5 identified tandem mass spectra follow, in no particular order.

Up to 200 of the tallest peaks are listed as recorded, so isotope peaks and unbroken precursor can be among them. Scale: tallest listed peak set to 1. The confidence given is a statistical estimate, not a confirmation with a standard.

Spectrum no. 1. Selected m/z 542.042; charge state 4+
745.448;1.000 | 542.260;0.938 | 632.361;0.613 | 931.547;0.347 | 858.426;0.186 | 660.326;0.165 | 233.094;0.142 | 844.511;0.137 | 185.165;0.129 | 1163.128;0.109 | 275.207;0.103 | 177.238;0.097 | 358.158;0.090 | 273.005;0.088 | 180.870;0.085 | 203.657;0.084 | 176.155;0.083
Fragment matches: 275.207 y2+ +KK, 632.361 y5+ +DEL, 745.448 y6+ +I, 844.511 y7+ +V, 931.547 y8+ +S, 358.158 internal-IDE
Hits:
1) GGVSDTRLSPTYSVIDELKK, good, 90%
Mods: none | Bond coverage: 5 of 19 | Stretches of unproven order: G1-Y12, D16-L18

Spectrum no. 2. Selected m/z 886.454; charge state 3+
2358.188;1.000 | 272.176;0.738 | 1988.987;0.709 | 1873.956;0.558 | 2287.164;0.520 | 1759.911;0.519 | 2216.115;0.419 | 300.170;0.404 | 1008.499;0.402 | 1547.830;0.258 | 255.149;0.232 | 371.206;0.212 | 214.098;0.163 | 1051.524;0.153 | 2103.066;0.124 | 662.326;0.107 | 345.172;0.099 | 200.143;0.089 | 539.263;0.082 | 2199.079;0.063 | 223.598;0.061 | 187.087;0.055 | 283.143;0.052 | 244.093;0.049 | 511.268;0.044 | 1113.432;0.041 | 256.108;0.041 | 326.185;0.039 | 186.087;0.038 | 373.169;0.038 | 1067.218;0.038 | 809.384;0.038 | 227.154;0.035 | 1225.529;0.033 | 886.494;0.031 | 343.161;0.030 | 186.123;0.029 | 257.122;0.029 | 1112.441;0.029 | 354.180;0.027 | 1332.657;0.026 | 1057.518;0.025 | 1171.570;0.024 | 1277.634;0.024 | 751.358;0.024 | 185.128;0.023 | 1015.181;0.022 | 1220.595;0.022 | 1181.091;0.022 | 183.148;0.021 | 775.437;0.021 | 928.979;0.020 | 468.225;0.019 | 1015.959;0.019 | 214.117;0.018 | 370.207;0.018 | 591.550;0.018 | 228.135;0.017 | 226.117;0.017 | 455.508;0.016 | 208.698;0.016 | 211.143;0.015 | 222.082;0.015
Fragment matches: 751.358 y6+, 1008.499 y8+ +TR, 1547.830 y13+, 1759.911 y15+ +PD, 1873.956 y16+ +N, 1988.987 y17+ +D, 1051.524 y18++ +L, 2216.115 y19+ +N, 2287.164 y20+ +A, 2358.188 y21+ +A, 300.170 b2+ +WL, 371.206 b3+ +A, 1332.657 y11-NH3+, 928.979 y16-NH3++, 2199.079 y19-NH3+, 539.263 b5-NH3+, 272.176 a2+, 185.128 internal-LA, 186.087 internal-AN, 228.135 internal-NL, 257.122 internal-AAN, 343.161 internal-NLD, 370.207 internal-LAAN
Hits:
1) WLAANLDNPDVVILDTRGQMPYR, good, 90%
Mods: none | Bond coverage: 10 of 22 | Stretches of unproven order: W1-L2, P9-D10, V11-D15, T16-R17, G18-R23

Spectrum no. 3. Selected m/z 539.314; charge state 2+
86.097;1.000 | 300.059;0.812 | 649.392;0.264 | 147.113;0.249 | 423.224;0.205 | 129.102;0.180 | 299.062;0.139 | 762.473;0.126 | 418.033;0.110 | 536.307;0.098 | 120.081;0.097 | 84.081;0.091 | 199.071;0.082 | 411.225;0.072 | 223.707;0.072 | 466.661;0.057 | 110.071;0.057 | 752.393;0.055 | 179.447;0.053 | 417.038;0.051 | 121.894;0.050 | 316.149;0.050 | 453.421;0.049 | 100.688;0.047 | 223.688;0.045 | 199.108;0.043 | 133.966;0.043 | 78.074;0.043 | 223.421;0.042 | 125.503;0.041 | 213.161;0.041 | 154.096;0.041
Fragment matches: 147.113 y1+ +K, 423.224 y3+ +FE, 536.307 y4+ +I, 649.392 y5+ +L, 762.473 y6+ +I, 316.149 b3+ +ESV, 129.102 y1-H2O+, 199.071 b2-H2O+, 411.225 b4-H2O+, 213.161 internal-VI, 84.081 K-NH3 immonium, 86.097 L/I immonium, 120.081 F immonium
Hits:
1) ESVILIFEK, firm, 99%
Mods: none | Bond coverage: 5 of 8 | Stretches of unproven order: E1-V3, F7-E8

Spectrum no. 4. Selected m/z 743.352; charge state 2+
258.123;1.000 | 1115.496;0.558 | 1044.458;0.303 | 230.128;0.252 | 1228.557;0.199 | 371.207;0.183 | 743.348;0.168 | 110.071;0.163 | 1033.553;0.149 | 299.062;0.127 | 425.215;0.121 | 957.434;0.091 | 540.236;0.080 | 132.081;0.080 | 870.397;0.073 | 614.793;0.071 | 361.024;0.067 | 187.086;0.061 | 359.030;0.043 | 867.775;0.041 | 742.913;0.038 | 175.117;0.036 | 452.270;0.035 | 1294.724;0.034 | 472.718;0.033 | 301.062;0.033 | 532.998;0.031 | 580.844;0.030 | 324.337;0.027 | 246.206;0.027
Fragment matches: 175.117 y1+ +R, 425.215 y3+ +SY, 540.236 y4+ +D, 870.397 y7+ +SKD, 957.434 y8+ +S, 1044.458 y9+ +S, 1115.496 y10+ +A, 1228.557 y11+ +L, 614.793 y11++, 258.123 b2+ +AW, 371.207 b3+ +L, 230.128 a2+, 743.348 parent++
Hits:
1) AWLASSSKDDSYR, firm, 99%
Mods: none | Bond coverage: 8 of 12 | Stretches of unproven order: A1-W2, S7-D9, S11-Y12

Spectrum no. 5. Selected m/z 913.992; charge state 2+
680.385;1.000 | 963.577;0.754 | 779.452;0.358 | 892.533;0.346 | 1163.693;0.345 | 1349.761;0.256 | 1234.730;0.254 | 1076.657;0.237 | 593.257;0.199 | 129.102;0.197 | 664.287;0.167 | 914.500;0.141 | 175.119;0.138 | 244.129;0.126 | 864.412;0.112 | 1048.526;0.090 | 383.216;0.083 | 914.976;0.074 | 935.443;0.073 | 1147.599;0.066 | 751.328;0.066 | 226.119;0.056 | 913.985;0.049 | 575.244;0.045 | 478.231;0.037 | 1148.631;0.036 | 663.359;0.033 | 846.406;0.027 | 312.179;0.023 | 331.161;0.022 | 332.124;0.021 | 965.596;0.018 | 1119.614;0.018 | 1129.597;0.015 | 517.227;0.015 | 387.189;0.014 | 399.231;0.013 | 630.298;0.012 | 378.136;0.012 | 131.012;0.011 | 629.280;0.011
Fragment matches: 175.119 y1+ +R, 312.179 y2+ +H, 383.216 y3+ +A, 680.385 y6+ +PTV, 779.452 y7+ +V, 892.533 y8+ +L, 963.577 y9+ +A, 1076.657 y10+ +I, 1163.693 y11+ +S, 1234.730 y12+ +A, 1349.761 y13+ +D, 478.231 b4+, 593.257 b5+ +D, 751.328 b7+ +AS, 864.412 b8+ +I, 935.443 b9+ +A, 1048.526 b10+ +L, 1147.599 b11+ +V, 663.359 y6-NH3+, 332.124 b3-H2O+, 575.244 b5-H2O+, 846.406 b8-H2O+, 1129.597 b11-H2O+, 1119.614 a11+, 244.129 internal-DK, 331.161 internal-SDK, 387.189 internal-DASI
Hits:
1) FSDKDASIALVPTVAHR, firm, 99%
Mods: none | Bond coverage: 11 of 16 | Stretches of unproven order: F1-K4, P12-V14

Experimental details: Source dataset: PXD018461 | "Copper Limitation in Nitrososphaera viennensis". The sample was taken from Nitrososphaera viennensis EN76. Cleavage enzyme: trypsin. Run on Q Exactive Plus. Charge deconvolution was applied to those fragments whose charge was readable.